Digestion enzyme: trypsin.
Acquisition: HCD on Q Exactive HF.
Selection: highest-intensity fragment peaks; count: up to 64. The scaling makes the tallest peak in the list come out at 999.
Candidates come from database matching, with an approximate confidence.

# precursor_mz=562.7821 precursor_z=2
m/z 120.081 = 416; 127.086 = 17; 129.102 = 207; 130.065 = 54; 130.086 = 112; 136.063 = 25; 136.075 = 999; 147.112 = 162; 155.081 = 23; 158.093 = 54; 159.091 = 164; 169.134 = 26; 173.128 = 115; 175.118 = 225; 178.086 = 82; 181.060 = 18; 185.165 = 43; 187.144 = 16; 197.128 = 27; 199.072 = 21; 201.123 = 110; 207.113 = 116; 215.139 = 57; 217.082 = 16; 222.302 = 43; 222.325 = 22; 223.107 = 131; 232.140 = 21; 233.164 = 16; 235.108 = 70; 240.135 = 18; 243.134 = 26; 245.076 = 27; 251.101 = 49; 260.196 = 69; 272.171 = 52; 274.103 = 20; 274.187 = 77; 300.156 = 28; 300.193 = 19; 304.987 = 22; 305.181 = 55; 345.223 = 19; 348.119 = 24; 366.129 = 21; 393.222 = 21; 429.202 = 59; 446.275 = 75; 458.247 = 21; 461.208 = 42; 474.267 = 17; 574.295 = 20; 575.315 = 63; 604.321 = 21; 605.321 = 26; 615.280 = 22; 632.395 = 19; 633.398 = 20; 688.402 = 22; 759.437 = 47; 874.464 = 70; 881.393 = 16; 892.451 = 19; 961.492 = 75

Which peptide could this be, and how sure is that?
YSDAIEWLK
Reliability: very high, 99%

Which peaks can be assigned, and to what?
129.102 (y1-H2O), 130.086 (y1-NH3), 136.075 (immonium Y), 147.112 (y1), 159.091 (immonium W), 215.139 (int(IE-CO)), 223.107 (a2), 243.134 (int(IE)), 251.101 (b2), 260.196 (y2), 274.103 (int(SDA)), 300.156 (int(DAI)), 348.119 (b3-H2O), 366.129 (b3), 446.275 (y3), 575.315 (y4), 688.402 (y5), 759.437 (y6), 874.464 (y7), 961.492 (y8)

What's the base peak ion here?
The ion immonium Y gives the peak at m/z 136.075; it corresponds to the immonium ion of tyrosine.

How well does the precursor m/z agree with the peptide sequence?
The m/z should be 562.7848 in theory, so the error is -4.7 ppm.